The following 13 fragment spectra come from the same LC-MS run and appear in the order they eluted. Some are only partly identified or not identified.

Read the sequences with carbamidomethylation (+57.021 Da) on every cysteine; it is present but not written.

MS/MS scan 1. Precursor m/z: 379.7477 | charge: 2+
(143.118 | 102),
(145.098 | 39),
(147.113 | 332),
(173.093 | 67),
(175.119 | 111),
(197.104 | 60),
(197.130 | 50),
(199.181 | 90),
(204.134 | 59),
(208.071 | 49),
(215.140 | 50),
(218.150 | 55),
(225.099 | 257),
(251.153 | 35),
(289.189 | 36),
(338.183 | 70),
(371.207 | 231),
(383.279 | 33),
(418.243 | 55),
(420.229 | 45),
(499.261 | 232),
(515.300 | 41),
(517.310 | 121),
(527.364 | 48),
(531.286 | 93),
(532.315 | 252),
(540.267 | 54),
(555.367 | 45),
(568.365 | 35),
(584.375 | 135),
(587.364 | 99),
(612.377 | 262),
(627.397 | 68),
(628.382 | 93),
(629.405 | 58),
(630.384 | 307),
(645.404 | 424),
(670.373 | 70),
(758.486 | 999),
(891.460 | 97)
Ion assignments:
- y1 +K, 147.113
- y2 +G, 204.134
- y5 +RAT, 532.315
- y6 +L, 645.404
- b3 +ILR, 383.279
- b5 +AT, 555.367
- b6 +G, 612.377
- y5-NH3, 515.300
- y6-H2O, 627.397
- y6-NH3, 628.382
- a2, 199.181
- a5, 527.364
- parent, 758.486
Rank 1: ILRATGK
Assignment confidence: 0.99
Alternative assignments: none
Modified residues: none; Bond coverage: 5 of 6; Precursor neutral mass: 757.481 Da
Probable second peptide in the scan: SHIMAAK, 2+, precursor 379.20. Ions: y2 218.150, b2 225.099, y3 289.189, b3 338.183, y4 420.229, y6 670.373

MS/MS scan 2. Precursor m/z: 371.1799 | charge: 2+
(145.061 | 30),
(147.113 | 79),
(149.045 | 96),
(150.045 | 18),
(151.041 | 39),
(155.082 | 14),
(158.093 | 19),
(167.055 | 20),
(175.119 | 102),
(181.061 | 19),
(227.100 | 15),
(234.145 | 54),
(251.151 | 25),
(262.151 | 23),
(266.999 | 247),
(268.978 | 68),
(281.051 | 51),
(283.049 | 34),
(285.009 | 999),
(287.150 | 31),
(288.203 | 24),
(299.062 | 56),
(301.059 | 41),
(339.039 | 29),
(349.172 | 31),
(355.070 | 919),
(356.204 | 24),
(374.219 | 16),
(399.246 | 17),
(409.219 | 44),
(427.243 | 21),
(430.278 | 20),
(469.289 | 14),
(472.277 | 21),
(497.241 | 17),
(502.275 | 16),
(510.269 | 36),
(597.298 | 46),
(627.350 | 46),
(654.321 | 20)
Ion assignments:
- y1 +R, 175.119
- y2 +S, 262.151
- y3 +F, 409.219
- y4 +T, 510.269
- y5 +S, 597.298
- y6 +G, 654.321
- b2 +SG, 145.061
- y1-NH3, 158.093
Rank 1: SGSTFSR
Assignment confidence: 0.90
Alternative assignments: none
Modified residues: none; Bond coverage: 6 of 6; Precursor neutral mass: 740.345 Da

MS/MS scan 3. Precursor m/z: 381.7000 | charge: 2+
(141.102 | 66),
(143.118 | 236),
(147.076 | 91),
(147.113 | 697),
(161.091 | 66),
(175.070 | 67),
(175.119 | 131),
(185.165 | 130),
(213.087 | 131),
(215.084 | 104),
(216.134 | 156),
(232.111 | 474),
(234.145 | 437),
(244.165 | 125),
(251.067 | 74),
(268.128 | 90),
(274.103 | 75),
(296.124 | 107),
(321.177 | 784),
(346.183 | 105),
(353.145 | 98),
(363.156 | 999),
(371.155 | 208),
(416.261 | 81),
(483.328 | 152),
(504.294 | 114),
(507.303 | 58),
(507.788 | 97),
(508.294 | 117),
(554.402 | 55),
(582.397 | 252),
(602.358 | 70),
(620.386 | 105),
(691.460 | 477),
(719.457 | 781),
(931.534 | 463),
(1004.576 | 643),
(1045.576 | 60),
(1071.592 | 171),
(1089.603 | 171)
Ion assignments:
- y1 +R, 175.119
- y4 +ALG, 416.261
- y6 +VS, 602.358
- a2, 232.111
Rank 1: CVSALGR
Assignment confidence: 0.90
Alternative assignments: none
Modified residues: only the fixed ones; Bond coverage: 3 of 6; Precursor neutral mass: 761.385 Da

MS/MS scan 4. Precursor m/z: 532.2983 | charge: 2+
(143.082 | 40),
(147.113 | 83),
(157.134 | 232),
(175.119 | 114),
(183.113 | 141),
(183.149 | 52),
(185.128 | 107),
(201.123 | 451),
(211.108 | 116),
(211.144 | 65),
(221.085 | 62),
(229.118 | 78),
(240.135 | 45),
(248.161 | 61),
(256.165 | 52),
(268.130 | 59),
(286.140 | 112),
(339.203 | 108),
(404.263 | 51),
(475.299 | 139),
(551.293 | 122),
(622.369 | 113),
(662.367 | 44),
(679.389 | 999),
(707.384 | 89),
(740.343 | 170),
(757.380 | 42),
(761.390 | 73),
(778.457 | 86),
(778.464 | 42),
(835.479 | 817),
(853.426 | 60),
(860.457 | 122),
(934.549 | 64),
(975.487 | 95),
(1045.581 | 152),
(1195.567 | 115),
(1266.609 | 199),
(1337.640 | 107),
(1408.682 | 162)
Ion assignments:
- y1 +K, 147.113
- y3 +TR, 404.263
- y4 +A, 475.299
- y5 +F, 622.369
- y6 +G, 679.389
- y7 +V, 778.457
- y8 +G, 835.479
- y9 +V, 934.549
- b2 +EV, 229.118
- b3 +G, 286.140
- b8, 761.390
- y6-NH3, 662.367
- b2-H2O, 211.108
- b3-H2O, 268.130
- a2, 201.123
- int. VGV, 256.165
Rank 1: EVGVGFATRK
Assignment confidence: 0.99
Alternative assignments: none
Modified residues: none; Bond coverage: 9 of 9; Precursor neutral mass: 1062.582 Da

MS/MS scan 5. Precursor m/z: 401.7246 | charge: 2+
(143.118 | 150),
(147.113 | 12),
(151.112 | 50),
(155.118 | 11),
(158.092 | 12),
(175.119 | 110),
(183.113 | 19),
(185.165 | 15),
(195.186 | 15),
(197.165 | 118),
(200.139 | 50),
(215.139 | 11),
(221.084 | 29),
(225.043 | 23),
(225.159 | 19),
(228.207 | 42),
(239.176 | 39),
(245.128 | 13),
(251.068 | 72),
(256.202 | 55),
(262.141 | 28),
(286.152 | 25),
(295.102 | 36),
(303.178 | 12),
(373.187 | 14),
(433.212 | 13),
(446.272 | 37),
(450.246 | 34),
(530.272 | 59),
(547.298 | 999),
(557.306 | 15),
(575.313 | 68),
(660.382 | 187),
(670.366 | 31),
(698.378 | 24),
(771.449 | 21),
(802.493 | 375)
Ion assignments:
- y1 +R, 175.119
- y4 +SAL, 446.272
- y5 +E, 575.313
- y1-NH3, 158.092
- y5-H2O, 557.306
- a2, 200.139
Rank 1: NLESALR
Assignment confidence: 0.70
Alternative assignments: LNELSAR (0.15)
More than one peptide fits the precursor and some of the fragments.
Precursor neutral mass: 801.435 Da

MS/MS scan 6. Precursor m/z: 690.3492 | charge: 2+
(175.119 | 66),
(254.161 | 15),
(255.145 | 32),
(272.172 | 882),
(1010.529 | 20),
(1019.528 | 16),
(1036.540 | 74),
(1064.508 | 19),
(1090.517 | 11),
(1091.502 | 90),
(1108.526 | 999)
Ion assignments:
- y1 +R, 175.119
- y2 +P, 272.172
- b10, 1108.526
- y2-H2O, 254.161
- y2-NH3, 255.145
- b10-H2O, 1090.517
- b10-NH3, 1091.502
Rank 1: RESYSGVTLDPR
Assignment confidence: 0.60
Alternative assignments: none of these (0.40)
Precursor neutral mass: 1378.684 Da

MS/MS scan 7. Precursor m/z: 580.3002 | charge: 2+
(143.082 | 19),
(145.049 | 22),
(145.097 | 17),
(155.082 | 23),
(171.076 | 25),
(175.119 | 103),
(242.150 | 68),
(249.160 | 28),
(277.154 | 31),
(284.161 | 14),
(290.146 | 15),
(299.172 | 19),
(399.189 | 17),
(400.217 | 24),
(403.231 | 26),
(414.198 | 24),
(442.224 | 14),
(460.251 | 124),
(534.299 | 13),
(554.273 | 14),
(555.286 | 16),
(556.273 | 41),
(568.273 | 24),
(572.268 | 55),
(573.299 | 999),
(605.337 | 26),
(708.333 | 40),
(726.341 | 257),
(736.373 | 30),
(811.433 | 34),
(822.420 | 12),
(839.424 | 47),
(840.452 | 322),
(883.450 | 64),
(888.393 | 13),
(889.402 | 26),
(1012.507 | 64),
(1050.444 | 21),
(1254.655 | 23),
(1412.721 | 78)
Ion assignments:
- y5, 534.299
- y6 +A, 605.337
- y7 +M, 736.373
- y8 +F, 883.450
- y8++, 442.224
- b2 +IY, 277.154
- y4-NH3, 460.251
- a2, 249.160
Rank 1: IYFMAGSSRK
Assignment confidence: 0.90
Alternative assignments: none
Modified residues: none; Bond coverage: 4 of 9; Precursor neutral mass: 1158.586 Da

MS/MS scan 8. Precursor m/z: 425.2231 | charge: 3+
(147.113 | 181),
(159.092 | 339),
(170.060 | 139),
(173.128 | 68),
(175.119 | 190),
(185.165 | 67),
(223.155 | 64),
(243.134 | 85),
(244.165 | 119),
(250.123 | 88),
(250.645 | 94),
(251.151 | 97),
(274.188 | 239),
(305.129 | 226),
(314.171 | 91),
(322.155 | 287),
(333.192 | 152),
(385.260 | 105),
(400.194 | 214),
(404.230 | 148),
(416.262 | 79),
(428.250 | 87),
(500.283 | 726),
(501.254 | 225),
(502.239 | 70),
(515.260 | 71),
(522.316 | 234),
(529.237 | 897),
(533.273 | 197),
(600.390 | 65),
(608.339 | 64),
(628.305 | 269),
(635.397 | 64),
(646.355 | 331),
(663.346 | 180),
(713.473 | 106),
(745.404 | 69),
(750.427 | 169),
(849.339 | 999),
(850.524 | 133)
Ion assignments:
- y1 +K, 147.113
- y2 +W, 333.192
- y3 +A, 404.230
- y4 +E, 533.273
- y5 +L, 646.355
- b3 +REN, 400.194
- b4 +E, 529.237
- b5 +V, 628.305
- y4-H2O, 515.260
- int. LEA, 314.171
- immonium W, 159.092
Rank 1: RENEVLEAWK
Assignment confidence: 0.99
Alternative assignments: none
Modified residues: none; Bond coverage: 7 of 9; Precursor neutral mass: 1272.647 Da

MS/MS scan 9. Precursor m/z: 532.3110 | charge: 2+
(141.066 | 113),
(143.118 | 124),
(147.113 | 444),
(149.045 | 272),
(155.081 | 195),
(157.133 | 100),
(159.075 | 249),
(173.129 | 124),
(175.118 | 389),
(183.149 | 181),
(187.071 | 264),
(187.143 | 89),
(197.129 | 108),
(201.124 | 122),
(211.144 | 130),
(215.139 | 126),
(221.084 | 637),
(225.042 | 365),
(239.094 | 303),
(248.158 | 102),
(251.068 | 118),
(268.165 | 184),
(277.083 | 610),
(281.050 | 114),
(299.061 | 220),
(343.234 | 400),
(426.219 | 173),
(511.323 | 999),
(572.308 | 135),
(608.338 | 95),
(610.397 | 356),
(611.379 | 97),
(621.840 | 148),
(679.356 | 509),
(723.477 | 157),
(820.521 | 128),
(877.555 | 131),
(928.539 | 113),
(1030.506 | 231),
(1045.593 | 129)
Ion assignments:
- y1 +K, 147.113
- y3 +PV, 343.234
- y5 +PA, 511.323
- y6 +V, 610.397
- y7 +I, 723.477
- y8 +P, 820.521
- y9 +G, 877.555
- b2 +GE, 187.071
- a2, 159.075
- int. GPI, 268.165
Rank 1: GEGPIVPAPVK
Assignment confidence: 0.99
Alternative assignments: none
Modified residues: none; Bond coverage: 7 of 10; Precursor neutral mass: 1062.607 Da

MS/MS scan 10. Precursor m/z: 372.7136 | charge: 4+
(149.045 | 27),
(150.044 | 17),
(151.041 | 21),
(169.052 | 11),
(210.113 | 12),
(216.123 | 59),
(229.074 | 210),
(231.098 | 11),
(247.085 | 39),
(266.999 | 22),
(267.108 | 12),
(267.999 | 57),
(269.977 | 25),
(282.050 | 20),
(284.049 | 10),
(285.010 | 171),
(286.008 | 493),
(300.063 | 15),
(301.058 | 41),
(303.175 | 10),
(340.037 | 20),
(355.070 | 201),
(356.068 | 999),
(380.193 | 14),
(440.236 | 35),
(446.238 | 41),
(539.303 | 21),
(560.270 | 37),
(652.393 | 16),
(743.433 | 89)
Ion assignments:
- y2 +QR, 303.175
- y3 +H, 440.236
- y4 +V, 539.303
- y5 +L, 652.393
- b3 +LEH, 380.193
Rank 1: LEHLITELVHQR
Assignment confidence: 0.90
Alternative assignments: none
Modified residues: none; Bond coverage: 5 of 11; Precursor neutral mass: 1486.825 Da

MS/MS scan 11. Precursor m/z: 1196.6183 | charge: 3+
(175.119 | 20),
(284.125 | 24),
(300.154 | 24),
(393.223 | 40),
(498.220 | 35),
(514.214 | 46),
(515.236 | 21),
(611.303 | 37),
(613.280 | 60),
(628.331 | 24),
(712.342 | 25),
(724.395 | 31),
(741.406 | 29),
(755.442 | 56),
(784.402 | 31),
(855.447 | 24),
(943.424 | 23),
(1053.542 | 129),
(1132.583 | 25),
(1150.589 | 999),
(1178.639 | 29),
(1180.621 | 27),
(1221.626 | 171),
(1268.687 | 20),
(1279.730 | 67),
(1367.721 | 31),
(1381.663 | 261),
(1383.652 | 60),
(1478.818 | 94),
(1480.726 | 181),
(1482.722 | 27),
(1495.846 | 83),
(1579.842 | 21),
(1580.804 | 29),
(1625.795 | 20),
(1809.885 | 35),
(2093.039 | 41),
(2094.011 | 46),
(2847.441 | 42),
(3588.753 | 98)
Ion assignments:
- y1 +R, 175.119
- y3 +FA, 393.223
- y6 +YID, 784.402
- y7 +A, 855.447
- y9 +PT, 1053.542
- y10 +P, 1150.589
- y11 +A, 1221.626
- y12 +C, 1381.663
- y13 +V, 1480.726
- y16 +TEV, 1809.885
- y27, 2847.441
- b6, 628.331
- b7 +I, 741.406
- b13, 1268.687
- b15 +KV, 1495.846
- y10-H2O, 1132.583
- b5-NH3, 498.220
- b6-NH3, 611.303
- b7-NH3, 724.395
- b12-NH3, 1180.621
- b15-NH3, 1478.818
- int. PAD, 284.125
- int. LGE, 300.154
- int. PADTE, 514.214
- int. PADTEV, 613.280
Rank 1: QSLGELIGTLNAAKVPADTEVVCAPPTAYIDFAR
Assignment confidence: 0.90
Alternative assignments: none
Modified residues: only the fixed ones; Bond coverage: 14 of 33; Precursor neutral mass: 3586.833 Da

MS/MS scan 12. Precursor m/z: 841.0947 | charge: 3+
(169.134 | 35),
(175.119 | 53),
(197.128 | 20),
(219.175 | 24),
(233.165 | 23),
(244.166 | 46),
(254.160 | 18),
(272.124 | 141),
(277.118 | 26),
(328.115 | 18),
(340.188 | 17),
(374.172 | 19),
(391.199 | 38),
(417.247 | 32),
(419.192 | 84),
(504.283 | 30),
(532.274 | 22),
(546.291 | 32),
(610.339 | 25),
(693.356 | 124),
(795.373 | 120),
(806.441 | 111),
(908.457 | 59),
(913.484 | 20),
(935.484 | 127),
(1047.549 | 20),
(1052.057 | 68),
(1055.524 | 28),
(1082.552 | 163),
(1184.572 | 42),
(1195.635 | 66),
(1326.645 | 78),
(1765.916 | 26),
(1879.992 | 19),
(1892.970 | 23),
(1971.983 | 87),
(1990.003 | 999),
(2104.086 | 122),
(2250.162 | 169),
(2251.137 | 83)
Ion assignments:
- y1 +R, 175.119
- y3 +IE, 417.247
- y4 +E, 546.291
- y5 +F, 693.356
- y6 +I, 806.441
- y7 +E, 935.484
- y8 +F, 1082.552
- y9 +L, 1195.635
- y16, 1990.003
- y17++ +I, 1052.057
- y18 +F, 2250.162
- b3 +GDV, 272.124
- b4 +F, 419.192
- b5 +I, 532.274
- b8 +PRQ, 913.484
- b12, 1326.645
- y16-H2O, 1971.983
- a4, 391.199
- a5, 504.283
- int. PR, 254.160
- int. FE, 277.118
Rank 1: GDVFIPRQPSNDLFEIFEIER
Assignment confidence: 0.99
Alternative assignments: none
Modified residues: none; Bond coverage: 12 of 20; Precursor neutral mass: 2520.262 Da

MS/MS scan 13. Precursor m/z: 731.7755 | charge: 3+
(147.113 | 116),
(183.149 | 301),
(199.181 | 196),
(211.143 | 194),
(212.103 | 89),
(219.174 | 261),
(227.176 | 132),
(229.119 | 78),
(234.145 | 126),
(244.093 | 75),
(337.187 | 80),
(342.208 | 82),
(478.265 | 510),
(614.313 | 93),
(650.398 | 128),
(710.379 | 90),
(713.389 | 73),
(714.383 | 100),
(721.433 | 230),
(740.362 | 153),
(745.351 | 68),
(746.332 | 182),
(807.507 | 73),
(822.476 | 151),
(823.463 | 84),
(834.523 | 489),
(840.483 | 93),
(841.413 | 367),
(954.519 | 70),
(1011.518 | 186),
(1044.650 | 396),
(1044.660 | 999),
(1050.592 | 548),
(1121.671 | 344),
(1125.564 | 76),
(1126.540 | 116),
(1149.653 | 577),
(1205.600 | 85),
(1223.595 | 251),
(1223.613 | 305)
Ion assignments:
- y1 +K, 147.113
- y5, 650.398
- y6 +A, 721.433
- y7 +L, 834.523
- y9 +PI, 1044.660
- b2 +ID, 229.119
- b3 +L, 342.208
- b7, 807.507
- b10 +GEG, 1050.592
- b11 +V, 1149.653
- a11, 1121.671
- int. GEG, 244.093
Rank 1: IDLRPVLGEGVPILASFLRK
Assignment confidence: 0.90
Alternative assignments: none
Modified residues: none; Bond coverage: 9 of 19; Precursor neutral mass: 2192.305 Da

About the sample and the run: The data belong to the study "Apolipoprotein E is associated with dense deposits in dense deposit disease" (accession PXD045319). Sample organism: Homo sapiens. The study compares the glomerular proteome of two forms of C3 glomerulopathy, dense deposit disease and C3 glomerulonephritis, to explain why deposits appear dense only in dense deposit disease. Glomeruli were laser-microdissected from kidney biopsies of patient cases and controls and analysed by label-free LC-MS/MS. The sample: material: laser-microdissected glomeruli (FFPE kidney biopsy); clinical group: C3 glomerulonephritis. The enzyme used for digestion was trypsin.